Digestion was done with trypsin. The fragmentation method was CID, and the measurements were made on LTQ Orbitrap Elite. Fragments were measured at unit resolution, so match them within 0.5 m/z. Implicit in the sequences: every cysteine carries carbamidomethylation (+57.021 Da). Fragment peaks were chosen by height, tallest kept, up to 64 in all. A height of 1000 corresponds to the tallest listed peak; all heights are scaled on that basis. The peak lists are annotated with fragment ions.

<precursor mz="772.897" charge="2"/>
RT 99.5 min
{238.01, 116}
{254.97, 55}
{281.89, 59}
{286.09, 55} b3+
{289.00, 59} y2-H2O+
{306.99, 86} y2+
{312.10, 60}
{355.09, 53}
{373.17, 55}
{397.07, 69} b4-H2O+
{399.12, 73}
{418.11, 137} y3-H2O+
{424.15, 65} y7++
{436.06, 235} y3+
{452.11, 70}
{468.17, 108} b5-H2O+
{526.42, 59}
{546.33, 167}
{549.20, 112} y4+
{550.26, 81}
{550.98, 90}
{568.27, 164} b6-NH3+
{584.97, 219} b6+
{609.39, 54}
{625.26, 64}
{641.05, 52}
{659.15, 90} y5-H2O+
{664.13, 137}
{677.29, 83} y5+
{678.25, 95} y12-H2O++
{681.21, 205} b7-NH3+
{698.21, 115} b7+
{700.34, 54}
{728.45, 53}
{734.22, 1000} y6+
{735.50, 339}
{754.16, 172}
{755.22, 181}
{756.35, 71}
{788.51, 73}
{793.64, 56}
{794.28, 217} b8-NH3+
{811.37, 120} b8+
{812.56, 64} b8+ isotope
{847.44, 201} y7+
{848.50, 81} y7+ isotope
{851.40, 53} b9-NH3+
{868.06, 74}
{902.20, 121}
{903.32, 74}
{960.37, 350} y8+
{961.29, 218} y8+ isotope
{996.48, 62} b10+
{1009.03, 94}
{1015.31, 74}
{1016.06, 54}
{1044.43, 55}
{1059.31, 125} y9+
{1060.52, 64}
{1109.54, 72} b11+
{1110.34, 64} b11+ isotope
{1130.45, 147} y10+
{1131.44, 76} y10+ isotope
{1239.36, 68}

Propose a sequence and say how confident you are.
NGNEAVLIGQLECK [99%]

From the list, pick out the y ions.
y2, y3, y4, y5, y6, y7, y8, y9 and y10.

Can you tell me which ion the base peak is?
The annotation at m/z 734.22 is y6+, which stands for the last 6 residues (GQLECK), charge 1+.

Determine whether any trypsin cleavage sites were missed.
None were missed.

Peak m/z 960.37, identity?
m/z 960.37 represents y8+, namely the last 8 residues (LIGQLECK), charge 1+.